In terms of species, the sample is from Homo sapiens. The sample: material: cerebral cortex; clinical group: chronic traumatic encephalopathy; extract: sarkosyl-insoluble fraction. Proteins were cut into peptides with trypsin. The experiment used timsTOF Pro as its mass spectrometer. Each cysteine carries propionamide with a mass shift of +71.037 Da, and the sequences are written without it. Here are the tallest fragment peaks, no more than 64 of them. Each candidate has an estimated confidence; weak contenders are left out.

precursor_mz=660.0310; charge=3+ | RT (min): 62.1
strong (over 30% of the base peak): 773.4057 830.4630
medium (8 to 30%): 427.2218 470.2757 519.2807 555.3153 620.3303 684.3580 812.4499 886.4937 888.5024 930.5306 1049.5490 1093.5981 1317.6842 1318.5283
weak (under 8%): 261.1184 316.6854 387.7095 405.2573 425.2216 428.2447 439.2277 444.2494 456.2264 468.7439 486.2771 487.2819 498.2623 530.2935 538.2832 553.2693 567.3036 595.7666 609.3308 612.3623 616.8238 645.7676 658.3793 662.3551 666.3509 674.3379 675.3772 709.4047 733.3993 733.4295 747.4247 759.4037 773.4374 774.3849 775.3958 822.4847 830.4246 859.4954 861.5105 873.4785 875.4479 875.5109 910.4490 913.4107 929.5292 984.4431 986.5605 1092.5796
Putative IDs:
- M[Oxidation]KPLMGVIYVPLTDKEK - weak
- MKPLM[Oxidation]GVIYVPLTDKEK - weak
These differ only in where the modification sits.
Source protein: Protein-L-isoaspartate(D-aspartate) O-methyltransferase (PCMT1, P22061)
Protein positions: 205-221
Ion assignments (first sequence): [(519.2807, "y4"), (620.3303, "y5"), (733.3993, "y6"), (830.4630, "y7"), (929.5292, "y8"), (1092.5796, "y9"), (486.2771, "b4"), (674.3379, "b6"), (773.4057, "b7"), (886.4937, "b8"), (1049.5490, "b9"), (812.4499, "y7-H2O"), (538.2832, "y9-NH3++"), (709.4047, "b7-CH4SO"), (427.2218, "int PLTD"), (555.3153, "int PLTDK"), (684.3580, "int PLTDKE")]